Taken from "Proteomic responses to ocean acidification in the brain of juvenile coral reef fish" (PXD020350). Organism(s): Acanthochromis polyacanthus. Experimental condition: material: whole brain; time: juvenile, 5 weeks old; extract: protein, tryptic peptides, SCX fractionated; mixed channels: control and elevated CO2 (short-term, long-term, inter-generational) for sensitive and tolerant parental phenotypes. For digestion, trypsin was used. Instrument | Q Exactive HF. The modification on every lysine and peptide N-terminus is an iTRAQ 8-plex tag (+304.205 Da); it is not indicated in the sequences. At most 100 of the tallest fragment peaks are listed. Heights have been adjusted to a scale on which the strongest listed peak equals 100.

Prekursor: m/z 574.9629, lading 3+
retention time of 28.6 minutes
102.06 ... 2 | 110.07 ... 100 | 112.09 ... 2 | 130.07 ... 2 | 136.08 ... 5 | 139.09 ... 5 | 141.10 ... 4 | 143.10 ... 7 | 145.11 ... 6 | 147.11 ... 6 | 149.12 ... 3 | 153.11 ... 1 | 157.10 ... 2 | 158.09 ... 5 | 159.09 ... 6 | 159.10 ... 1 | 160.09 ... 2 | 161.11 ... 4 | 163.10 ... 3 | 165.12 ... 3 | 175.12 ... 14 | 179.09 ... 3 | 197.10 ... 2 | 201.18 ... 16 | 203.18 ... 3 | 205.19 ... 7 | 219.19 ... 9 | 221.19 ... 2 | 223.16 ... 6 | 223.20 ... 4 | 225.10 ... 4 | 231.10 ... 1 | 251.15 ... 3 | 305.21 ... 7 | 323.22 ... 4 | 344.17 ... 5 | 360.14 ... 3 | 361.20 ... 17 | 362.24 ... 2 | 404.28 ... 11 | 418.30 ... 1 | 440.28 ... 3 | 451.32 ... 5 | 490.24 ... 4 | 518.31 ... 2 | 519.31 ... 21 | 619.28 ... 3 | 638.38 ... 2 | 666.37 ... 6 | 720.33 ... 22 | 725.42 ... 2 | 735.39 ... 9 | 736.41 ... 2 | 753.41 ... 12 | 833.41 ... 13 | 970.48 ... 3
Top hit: VDFSHITEEWR
Match probability: 99%
Calculated monoisotopic mass: 1721.8680 Da; Precursor error: -0.6 ppm; Share of listed intensity explained: 70%; Cleavages seen: 10 of 10; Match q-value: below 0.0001; Species: Acanthochromis polyacanthus; Residues whose order the peaks leave open: none
Peak labels: {"imm. E": 102.06, "imm. H": 110.07, "imm. R-NH3": 112.09, "y1-NH3+": 158.09, "imm. W": 159.09, "y1+": 175.12, "internal SH-CO": 197.10, "internal HI-CO": 223.16, "internal SH": 225.10, "internal TE": 231.10, "internal HI": 251.15, "cleaved tag": 305.21, "y2-NH3+": 344.17, "internal TEE": 360.14, "y2+": 361.20, "b1+": 404.28, "y3+": 490.24, "b2+": 519.31, "y4+": 619.28, "a3+": 638.38, "b3+": 666.37, "y5+": 720.33, "a4+": 725.42, "b4-H2O+": 735.39, "b4+": 753.41, "y6+": 833.41}